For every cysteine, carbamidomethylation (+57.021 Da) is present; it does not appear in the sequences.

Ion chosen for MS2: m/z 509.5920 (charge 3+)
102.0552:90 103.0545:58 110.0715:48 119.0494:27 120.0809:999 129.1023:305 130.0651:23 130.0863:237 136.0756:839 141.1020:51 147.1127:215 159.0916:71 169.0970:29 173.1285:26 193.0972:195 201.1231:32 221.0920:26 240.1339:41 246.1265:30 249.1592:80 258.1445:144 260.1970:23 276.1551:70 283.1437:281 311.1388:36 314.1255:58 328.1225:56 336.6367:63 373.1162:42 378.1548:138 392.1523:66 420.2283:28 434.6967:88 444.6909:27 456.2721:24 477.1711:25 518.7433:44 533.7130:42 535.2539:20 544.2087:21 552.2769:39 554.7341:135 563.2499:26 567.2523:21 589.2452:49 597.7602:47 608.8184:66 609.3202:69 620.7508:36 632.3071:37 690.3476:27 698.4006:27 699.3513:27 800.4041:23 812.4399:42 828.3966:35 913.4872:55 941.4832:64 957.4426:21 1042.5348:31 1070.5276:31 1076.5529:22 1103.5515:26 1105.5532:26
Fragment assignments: 120.0809 imm(F); 136.0756 imm(Y); 129.1023 y1-H2O; 283.1437 a2; 130.0863 y1-NH3; 147.1127 y1; 258.1445 y2-H2O; 102.0552 imm(E); 159.0916 imm(W); 276.1551 y2; 609.3202 y9++ isotope; 608.8184 y9++; 552.2769 y8++; 311.1388 b2; 690.3476 y10++; 1103.5515 y8; 1105.5532 b8-NH3; 456.2721 internal LWR
First choice: FYLWRLENEEK (very strong)
PTMs: none | Precursor mass error: -1.5 ppm | Share of listed intensity explained: 63% | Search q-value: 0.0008 | From protein: E3 ubiquitin-protein ligase TRIM38 (Trim38, Q5SZ99) | Taxon: Mus musculus | Observed mass: 1525.754 Da | Stretches of unproven order: W4-E9

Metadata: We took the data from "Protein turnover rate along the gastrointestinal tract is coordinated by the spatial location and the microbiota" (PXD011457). Material from Mus musculus was analysed. Recorded for this sample: fraction: SAX fraction pH 3. Proteins were cut into peptides with trypsin. How were the ions fragmented? By HCD.